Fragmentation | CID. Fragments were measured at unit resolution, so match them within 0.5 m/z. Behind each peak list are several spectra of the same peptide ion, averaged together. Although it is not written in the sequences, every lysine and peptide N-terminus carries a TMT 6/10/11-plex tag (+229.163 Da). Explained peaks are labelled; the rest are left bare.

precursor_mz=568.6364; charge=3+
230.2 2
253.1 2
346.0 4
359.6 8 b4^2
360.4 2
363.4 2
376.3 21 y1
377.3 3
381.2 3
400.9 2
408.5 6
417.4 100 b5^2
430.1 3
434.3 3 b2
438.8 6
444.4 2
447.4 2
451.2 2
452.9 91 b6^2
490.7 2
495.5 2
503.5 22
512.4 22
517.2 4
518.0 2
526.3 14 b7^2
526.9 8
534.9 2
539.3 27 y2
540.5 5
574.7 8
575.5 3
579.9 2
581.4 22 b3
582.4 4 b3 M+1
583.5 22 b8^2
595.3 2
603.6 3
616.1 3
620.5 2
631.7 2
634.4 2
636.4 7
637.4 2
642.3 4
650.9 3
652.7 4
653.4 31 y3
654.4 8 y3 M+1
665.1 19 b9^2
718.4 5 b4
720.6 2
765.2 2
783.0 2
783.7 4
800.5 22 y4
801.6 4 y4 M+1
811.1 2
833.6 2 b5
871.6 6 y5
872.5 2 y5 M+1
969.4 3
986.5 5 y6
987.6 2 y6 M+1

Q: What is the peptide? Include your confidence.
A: FGFHDAFNYK
Estimated probability: 99%

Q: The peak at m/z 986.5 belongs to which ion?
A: That's y6 at m/z 986.5, in other words the last 6 residues (DAFNYK), charge 1+.

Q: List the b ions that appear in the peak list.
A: b2, b3, b4, b5, b6, b7, b8 and b9.